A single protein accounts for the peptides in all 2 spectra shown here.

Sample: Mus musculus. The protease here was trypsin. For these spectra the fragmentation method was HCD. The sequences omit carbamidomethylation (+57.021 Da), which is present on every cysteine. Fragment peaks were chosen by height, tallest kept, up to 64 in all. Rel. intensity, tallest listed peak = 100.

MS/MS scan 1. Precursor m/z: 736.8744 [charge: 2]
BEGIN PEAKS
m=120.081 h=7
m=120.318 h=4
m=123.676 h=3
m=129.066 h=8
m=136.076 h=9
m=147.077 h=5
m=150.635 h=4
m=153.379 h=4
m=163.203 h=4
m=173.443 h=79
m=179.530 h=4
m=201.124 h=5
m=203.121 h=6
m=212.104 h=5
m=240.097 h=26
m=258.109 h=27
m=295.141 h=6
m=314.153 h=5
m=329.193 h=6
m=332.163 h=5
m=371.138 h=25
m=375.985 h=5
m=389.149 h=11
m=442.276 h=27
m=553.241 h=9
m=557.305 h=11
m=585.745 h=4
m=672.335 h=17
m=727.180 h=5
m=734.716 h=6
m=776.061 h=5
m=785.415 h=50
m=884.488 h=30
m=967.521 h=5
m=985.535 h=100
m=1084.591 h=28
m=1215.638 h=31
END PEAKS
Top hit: EQMVTVIDDLGPR (almost certain, 99%)
Peak identities:
  329.193 y3
  442.276 y4
  557.305 y5
  672.335 y6
  785.415 y7
  884.488 y8
  985.535 y9
  1084.591 y10
  1215.638 y11
  258.109 b2
  389.149 b3
  967.521 y9-H2O
  240.097 b2-H2O
  371.138 b3-H2O
  201.124 int. VT
  314.153 int. MVT-H2O
  332.163 int. MVT

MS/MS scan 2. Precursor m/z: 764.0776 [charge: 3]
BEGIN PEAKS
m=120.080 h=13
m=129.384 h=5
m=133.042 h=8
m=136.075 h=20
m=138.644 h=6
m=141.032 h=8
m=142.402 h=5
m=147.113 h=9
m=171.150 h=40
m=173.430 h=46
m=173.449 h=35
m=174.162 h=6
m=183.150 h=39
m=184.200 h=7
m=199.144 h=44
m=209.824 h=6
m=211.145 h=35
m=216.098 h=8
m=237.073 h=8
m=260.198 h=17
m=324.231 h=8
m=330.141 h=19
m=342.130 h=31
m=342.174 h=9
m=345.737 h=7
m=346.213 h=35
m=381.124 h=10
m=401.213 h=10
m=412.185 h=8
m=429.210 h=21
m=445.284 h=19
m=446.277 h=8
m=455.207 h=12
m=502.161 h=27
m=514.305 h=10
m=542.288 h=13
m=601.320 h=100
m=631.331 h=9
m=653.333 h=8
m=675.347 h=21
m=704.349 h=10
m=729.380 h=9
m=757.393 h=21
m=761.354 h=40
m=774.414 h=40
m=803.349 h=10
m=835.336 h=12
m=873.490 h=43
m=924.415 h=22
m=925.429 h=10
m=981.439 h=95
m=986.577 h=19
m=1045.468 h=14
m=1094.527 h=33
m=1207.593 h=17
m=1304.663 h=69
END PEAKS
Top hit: VVFVSQNVLPLLGYCPEDIK (almost certain, 99%)
Peak identities:
  147.113 y1
  260.198 y2
  601.320 y5
  761.354 y6
  924.415 y7
  981.439 y8
  1094.527 y9
  1207.593 y10
  1304.663 y11
  199.144 b2
  346.213 b3
  445.284 b4
  774.414 b7
  873.490 b8
  986.577 b9
  514.305 b5-H2O
  757.393 b7-NH3
  171.150 a2
  183.150 int. LP-CO
  211.145 int. LP
  216.098 int. SQ
  324.231 int. LPL
  330.141 int. SQN
  342.130 int. PED
  381.124 int. GYC
  429.210 int. VSQN
  502.161 int. CPED
  704.349 int. PLLGYC
  120.080 F immonium
  133.042 C(cam) immonium
  136.075 Y immonium

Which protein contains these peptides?
PAS domain containing repressor 1 (Pasd1, J9JI72).

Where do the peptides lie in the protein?
VVFVSQNVLPLLGYCPEDIK (110-129), EQMVTVIDDLGPR (582-594).

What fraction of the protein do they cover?
33/758 residues (4%).